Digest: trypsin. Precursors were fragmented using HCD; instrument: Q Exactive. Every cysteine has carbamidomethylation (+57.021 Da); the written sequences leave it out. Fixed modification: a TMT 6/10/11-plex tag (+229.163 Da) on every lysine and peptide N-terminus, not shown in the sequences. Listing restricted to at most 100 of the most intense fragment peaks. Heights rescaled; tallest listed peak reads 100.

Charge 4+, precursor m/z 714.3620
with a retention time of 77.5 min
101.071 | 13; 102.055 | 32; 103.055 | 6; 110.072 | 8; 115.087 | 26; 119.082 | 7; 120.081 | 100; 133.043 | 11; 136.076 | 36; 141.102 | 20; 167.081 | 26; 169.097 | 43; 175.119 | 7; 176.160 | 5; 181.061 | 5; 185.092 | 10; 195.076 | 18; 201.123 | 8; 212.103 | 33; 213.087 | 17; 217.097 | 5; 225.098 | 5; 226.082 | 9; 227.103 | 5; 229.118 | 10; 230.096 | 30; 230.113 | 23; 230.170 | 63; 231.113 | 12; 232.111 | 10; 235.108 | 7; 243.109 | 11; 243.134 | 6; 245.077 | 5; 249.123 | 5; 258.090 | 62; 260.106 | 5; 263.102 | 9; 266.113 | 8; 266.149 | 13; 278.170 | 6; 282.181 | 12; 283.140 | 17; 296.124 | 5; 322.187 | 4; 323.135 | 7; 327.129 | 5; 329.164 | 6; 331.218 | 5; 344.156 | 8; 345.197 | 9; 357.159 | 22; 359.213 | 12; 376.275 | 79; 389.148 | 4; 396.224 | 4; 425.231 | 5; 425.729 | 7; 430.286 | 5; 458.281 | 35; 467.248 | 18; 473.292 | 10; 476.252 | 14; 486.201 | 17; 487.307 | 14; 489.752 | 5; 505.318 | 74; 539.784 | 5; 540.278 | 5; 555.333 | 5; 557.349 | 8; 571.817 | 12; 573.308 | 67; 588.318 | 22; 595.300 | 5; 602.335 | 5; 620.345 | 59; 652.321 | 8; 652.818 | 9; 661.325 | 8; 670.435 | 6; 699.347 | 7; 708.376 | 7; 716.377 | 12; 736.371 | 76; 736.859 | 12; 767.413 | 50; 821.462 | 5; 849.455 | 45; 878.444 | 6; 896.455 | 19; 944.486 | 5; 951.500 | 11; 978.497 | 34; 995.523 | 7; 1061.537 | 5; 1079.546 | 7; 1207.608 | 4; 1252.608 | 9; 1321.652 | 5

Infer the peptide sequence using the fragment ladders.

With m/z 714.3620 and charge 4+, the precursor has a neutral mass of 2853.419 Da.

y ions in order from the C-terminus, measured from water plus a proton (19.018):
y1 376.275: +357.257 = K(+229.16)
y2 505.318: +129.043 = E
y3 620.345: +115.027 = D
y4 767.413: +147.068 = F
y5 896.455: +129.042 = E
y6 995.523: +99.068 = V
y8 1252.608: +257.085 = a gap that could be C(+57.02) + P, or E + Q
Between the last y ion and the whole peptide (MH+): 1601.82 = a stretch of undetermined residues

Series: b; read from: N-terminus; start: a proton (1.007):
b1 359.213: +358.206 = E with the terminal +229.16
b2 458.281: +99.068 = V
b3 573.308: +115.027 = D
b4 736.371: +163.063 = Y
b5 849.455: +113.084 = L/I
b6 978.497: +129.042 = E
b7 1079.546: +101.049 = T
b8 1207.608: +128.062 = Q
b9 1321.652: +114.044 = N

Across the two ladders, b 1321.652 to the complement of y 1252.608: 281.17 = a stretch of undetermined residues

Reading, N- to C-terminus: EVDYLETQN{281.17}{257.085}VEFDEK (unresolved stretches are given as masses). Any L could be I.

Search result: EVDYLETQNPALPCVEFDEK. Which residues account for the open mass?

281.17 Da is PAL, whose residues add up to 281.174.
257.085 Da is PC(cam), whose residues add up to 257.083.
Whole peptide: calculated 2853.415 Da, measured 2853.419.

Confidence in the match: 99%
Labelled peaks: 101.071 -> Imm-Q; 102.055 -> Imm-E; 120.081 -> Imm-F; 133.043 -> Imm-C(cam); 136.076 -> Imm-Y; 141.102 -> internal PA-CO; 169.097 -> internal PA; 201.123 -> internal VE-CO; 212.103 -> internal NP; 229.118 -> internal VE; 230.096 -> internal PC-CO; 230.113 -> internal TQ; 230.170 -> tag ion; 232.111 -> internal CV-CO; 235.108 -> internal FD-CO; 243.109 -> internal QN; 243.134 -> internal LE; 245.077 -> internal DE; 258.090 -> internal PC; 260.106 -> internal CV; 263.102 -> internal FD; 282.181 -> internal PAL; 283.140 -> internal NPA; 331.218 -> a1+; 344.156 -> internal TQN; 357.159 -> internal PCV; 359.213 -> b1+; 376.275 -> y1+; 389.148 -> internal CVE; 396.224 -> internal NPAL; 430.286 -> a2+; 458.281 -> b2+; 486.201 -> internal PCVE; 487.307 -> y2-H2O+; 489.752 -> y6-NH3++; 505.318 -> y2+; 573.308 -> b3+; 602.335 -> y3-H2O+; 620.345 -> y3+; 708.376 -> a4+; 736.371 -> b4+; 767.413 -> y4+; 821.462 -> a5+; 849.455 -> b5+; 878.444 -> y5-H2O+; 896.455 -> y5+; 978.497 -> b6+; 995.523 -> y6+; 1061.537 -> b7-H2O+; 1079.546 -> b7+; 1207.608 -> b8+; 1252.608 -> y8+; 1321.652 -> b9+